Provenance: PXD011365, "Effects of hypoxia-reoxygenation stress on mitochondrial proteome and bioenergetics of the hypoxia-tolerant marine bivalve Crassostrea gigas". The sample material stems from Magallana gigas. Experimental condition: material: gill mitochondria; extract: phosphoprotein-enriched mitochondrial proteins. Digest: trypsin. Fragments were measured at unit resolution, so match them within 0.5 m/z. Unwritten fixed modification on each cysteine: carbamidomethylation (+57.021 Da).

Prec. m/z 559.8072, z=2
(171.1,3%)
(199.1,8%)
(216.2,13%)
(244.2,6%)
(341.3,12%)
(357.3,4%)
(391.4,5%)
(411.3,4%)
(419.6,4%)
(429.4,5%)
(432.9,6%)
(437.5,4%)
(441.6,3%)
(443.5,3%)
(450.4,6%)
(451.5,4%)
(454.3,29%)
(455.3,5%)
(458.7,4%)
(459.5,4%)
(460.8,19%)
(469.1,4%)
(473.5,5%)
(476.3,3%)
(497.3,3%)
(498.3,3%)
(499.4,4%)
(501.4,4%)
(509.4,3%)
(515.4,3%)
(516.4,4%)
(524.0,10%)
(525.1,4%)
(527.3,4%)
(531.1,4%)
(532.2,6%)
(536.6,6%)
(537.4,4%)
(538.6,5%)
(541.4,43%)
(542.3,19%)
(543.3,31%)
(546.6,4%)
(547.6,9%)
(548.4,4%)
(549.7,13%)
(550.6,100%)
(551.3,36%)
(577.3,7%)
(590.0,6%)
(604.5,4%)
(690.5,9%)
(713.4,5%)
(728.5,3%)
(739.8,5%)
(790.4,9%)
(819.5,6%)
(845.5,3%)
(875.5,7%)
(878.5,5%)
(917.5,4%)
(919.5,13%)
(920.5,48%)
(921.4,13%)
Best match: VVTELDAFPK
Probability correct: 99%
Calculated monoisotopic mass: 1117.6019 Da
Mass error: -1.9 ppm
Backbone bonds with an ion: 6 of 9
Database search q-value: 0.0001
Matched peaks: 171.1 = a(2); 199.1 = b(2); 244.2 = y(2); 391.4 = y(3); 411.3 = b(4)-H2O; 429.4 = b(4); 460.8 = y(8)^2+; 550.6 = precursor-H2O^2+; 577.3 = y(5); 690.5 = y(6); 728.5 = b(7); 819.5 = y(7); 875.5 = b(8); 920.5 = y(8); 921.4 = y(8) isotope